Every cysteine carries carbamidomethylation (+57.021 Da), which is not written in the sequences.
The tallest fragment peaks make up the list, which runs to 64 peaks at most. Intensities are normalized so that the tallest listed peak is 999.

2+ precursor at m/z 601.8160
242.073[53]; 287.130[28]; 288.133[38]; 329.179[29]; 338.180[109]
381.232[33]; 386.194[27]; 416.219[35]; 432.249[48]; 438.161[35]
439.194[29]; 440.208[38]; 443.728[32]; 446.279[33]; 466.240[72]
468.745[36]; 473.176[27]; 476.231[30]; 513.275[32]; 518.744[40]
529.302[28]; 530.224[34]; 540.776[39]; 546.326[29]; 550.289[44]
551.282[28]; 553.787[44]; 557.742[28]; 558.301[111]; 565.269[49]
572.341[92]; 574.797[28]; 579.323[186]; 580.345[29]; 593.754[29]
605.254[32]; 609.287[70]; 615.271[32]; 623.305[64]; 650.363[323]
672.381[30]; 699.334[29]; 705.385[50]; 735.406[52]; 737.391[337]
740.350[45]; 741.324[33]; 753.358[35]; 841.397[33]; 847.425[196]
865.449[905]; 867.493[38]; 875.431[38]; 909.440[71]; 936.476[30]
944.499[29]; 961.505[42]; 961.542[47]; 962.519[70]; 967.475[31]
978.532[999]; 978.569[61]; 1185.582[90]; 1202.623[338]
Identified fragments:
  329.18 LQS internal
  338.18 b3
  386.19 b7(2+)
  432.25 y4
  466.24 b4
  558.30 y10(2+)
  579.32 y5
  650.36 y6
  737.39 y7
  753.36 b7-H2O
  841.40 b8-NH3
  865.45 y8
  961.51 y9-NH3
  978.53 y9
  1202.62 precursor
Best match: SHLQSAFSVAR, probability 99%
Modified residues: none | Elemental formula: C52H83N17O16 | Theoretical neutral mass: 1201.6204 Da | Error: -2.4 ppm | Intensity explained: 62% | Cleavages seen: 7 of 10 | Source protein: Complement C1q subcomponent subunit C (c1qc, A0A5Q2UA66)

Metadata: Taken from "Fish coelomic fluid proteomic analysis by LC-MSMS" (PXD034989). Digestion protease: trypsin. Instrument used: timsTOF Pro.